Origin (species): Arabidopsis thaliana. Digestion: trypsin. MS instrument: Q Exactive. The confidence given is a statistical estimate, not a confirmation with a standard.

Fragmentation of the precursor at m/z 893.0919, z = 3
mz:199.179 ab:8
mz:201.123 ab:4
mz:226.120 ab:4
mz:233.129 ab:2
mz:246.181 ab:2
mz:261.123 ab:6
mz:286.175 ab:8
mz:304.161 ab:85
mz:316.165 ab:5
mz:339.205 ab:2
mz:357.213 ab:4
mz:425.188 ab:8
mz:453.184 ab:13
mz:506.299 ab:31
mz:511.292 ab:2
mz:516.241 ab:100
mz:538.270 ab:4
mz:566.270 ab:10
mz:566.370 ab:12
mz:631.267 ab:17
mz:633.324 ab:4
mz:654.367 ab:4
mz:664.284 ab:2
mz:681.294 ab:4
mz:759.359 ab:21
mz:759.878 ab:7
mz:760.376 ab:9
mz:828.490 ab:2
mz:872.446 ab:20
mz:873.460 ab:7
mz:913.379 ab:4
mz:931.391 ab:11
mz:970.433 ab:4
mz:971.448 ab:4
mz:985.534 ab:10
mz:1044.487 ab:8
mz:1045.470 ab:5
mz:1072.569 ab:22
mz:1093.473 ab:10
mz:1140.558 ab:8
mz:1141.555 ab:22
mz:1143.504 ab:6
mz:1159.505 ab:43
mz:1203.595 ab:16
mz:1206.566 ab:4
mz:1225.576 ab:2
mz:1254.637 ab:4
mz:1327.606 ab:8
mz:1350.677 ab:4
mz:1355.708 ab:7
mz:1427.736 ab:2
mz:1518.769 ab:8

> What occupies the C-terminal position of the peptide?
It is arginine (R).

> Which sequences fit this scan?
  NSNHLDSYLDPAFMSLIKDPDER, probability 99%

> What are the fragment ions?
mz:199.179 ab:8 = unassigned
mz:201.123 ab:4 = int(SL)
mz:226.120 ab:4 = unassigned
mz:233.129 ab:2 = unassigned
mz:246.181 ab:2 = unassigned
mz:261.123 ab:6 = unassigned
mz:286.175 ab:8 = unassigned
mz:304.161 ab:85 = y2
mz:316.165 ab:5 = int(PAF)
mz:339.205 ab:2 = unassigned
mz:357.213 ab:4 = int(IKD)
mz:425.188 ab:8 = a4
mz:453.184 ab:13 = b4
mz:506.299 ab:31 = unassigned
mz:511.292 ab:2 = unassigned
mz:516.241 ab:100 = y4
mz:538.270 ab:4 = a5
mz:566.270 ab:10 = b5
mz:566.370 ab:12 = unassigned
mz:631.267 ab:17 = y5
mz:633.324 ab:4 = unassigned
mz:654.367 ab:4 = unassigned
mz:664.284 ab:2 = unassigned
mz:681.294 ab:4 = b6
mz:759.359 ab:21 = y6
mz:759.878 ab:7 = y13^2+
mz:760.376 ab:9 = y13^2+ iso1
mz:828.490 ab:2 = unassigned
mz:872.446 ab:20 = y7
mz:873.460 ab:7 = unassigned
mz:913.379 ab:4 = b8-H2O
mz:931.391 ab:11 = b8
mz:970.433 ab:4 = unassigned
mz:971.448 ab:4 = unassigned
mz:985.534 ab:10 = y8
mz:1044.487 ab:8 = b9
mz:1045.470 ab:5 = unassigned
mz:1072.569 ab:22 = y9
mz:1093.473 ab:10 = unassigned
mz:1140.558 ab:8 = unassigned
mz:1141.555 ab:22 = unassigned
mz:1143.504 ab:6 = unassigned
mz:1159.505 ab:43 = b10
mz:1203.595 ab:16 = y10
mz:1206.566 ab:4 = unassigned
mz:1225.576 ab:2 = unassigned
mz:1254.637 ab:4 = unassigned
mz:1327.606 ab:8 = b12
mz:1350.677 ab:4 = y11
mz:1355.708 ab:7 = unassigned
mz:1427.736 ab:2 = unassigned
mz:1518.769 ab:8 = y13

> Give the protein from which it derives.
Appr-1-p processing enzyme family protein (At1g69340, Q94JV1), residues 317 to 339 (not unique: other genes encoding it, 2).

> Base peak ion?
m/z 516.241: y4, the last 4 residues (PDER), charge 1+.

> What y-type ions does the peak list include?
y2, y4, y5, y6, y7, y8, y9, y10, y11 and y13.

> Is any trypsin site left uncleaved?
The sequence shows 1: after K18.